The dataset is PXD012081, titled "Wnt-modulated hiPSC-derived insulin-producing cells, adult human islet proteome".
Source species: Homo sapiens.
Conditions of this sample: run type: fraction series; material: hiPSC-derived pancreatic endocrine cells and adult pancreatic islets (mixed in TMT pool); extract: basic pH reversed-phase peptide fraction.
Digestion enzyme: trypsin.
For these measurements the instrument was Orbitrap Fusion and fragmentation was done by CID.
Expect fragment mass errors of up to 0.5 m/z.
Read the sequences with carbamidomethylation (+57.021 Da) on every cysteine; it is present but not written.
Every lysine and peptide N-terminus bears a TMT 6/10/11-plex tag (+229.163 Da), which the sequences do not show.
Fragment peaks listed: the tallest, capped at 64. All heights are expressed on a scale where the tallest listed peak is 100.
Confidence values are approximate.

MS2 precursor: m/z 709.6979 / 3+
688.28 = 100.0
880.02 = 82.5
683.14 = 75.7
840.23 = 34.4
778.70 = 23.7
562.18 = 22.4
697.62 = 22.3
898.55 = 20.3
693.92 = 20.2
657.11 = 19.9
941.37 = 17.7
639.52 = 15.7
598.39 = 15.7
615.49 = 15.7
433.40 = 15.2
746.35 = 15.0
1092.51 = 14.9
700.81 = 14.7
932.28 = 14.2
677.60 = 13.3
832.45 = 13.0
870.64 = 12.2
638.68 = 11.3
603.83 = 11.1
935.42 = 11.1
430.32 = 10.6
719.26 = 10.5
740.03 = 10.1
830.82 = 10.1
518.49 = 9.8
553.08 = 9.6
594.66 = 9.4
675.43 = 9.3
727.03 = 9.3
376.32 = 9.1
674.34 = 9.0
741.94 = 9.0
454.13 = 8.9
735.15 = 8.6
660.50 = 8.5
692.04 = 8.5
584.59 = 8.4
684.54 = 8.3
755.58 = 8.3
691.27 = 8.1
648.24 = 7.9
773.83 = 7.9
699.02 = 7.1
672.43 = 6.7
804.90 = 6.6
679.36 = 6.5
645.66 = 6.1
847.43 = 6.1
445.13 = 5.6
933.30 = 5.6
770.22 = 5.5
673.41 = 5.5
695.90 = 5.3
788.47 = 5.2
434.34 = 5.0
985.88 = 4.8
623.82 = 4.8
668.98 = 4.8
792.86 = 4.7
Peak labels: y4 562.18, y5 +L 675.43, y6 +A 746.35, y7 +W 932.28, y8 +C 1092.51, y9(2+) +H 615.49, y10(2+) +Q 679.36, b5 770.22, b6 +Q 898.55, b7(2+) +H 518.49, b8(2+) +C 598.39, b9(2+) +W 691.27, b10(2+) +A 727.03, b12(2+) +LQ 847.43, y7 M+1 933.30
Possible sequences:
- VQAELQHCWALQMQR [0.99]
Modifications: only the fixed ones
Molecular formula: C89[13C]4H148N27[15N]O25S2
Error: +0.1 ppm
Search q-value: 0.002
Protein match: Gamma-tubulin complex component 4 (TUBGCP4, Q9UGJ1)